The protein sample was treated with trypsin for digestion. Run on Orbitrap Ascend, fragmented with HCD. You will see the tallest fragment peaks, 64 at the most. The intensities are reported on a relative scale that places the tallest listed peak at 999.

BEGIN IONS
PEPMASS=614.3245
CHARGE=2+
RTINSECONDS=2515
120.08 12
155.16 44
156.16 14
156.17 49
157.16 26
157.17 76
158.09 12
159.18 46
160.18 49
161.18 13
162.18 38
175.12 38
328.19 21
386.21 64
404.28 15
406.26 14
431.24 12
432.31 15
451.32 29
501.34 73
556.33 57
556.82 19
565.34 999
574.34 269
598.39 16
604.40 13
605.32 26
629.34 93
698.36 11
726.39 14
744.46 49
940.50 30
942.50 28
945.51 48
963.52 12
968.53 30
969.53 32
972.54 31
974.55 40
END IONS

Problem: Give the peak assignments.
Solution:
175.12 → y1
386.21 → y3
404.28 → b1
604.40 → b3
158.09 → y1-NH3
726.39 → y7-H3PO4
744.46 → b5-H3PO4
565.34 → precursor-H3PO4^2
605.32 → precursor-H2O^2

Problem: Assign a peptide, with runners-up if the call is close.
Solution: [TMTpro]-VSLAS[Phospho]PNR (0.95)

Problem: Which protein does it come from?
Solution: Uncharacterized protein KIAA1958 (KIAA1958, Q8N8K9), residues 287 to 294.